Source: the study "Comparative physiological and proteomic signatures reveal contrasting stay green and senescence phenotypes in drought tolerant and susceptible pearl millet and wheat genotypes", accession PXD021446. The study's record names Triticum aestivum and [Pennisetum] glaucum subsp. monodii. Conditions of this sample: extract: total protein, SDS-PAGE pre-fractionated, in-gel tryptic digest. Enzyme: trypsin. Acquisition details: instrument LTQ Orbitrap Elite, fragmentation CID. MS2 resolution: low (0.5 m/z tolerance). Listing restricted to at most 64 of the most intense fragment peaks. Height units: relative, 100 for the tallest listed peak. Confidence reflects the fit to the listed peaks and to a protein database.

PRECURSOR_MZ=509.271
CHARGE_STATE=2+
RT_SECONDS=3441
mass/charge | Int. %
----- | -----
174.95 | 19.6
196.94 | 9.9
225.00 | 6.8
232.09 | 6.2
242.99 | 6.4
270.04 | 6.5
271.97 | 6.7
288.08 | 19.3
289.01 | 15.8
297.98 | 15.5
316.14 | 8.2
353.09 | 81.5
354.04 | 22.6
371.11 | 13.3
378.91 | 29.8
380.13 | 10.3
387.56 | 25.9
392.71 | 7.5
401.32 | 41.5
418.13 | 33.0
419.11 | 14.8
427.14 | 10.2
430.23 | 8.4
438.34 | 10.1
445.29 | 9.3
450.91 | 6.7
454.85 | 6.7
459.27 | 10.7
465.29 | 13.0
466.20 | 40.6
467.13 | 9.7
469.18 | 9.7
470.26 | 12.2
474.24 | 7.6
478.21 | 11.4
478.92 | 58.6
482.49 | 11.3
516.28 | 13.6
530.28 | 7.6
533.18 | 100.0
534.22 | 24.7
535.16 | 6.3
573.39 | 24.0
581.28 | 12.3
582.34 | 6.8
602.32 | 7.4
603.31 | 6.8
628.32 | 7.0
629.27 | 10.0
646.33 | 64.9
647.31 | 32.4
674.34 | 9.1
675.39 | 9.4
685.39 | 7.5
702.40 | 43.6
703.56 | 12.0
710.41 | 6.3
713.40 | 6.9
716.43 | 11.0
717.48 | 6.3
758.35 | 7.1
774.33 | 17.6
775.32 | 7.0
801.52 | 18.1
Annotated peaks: 174.95: y1, 459.27: y3, 573.39: y4, 702.40: y5, 801.52: y6, 401.32: y6^2+, 316.14: b3, 445.29: b4, 685.39: y5-NH3, 427.14: b4-H2O, 713.40: b6-NH3, 288.08: y2 or a3, 703.56: y5 M+1
Peptide: DTVENK(+43.01)LR
Est. probability: 0.45
Not ruled out: DTVENK(+43.01)IR (0.45)
Leucine and isoleucine cannot be told apart here.
Precursor neutral mass: 1016.527 Da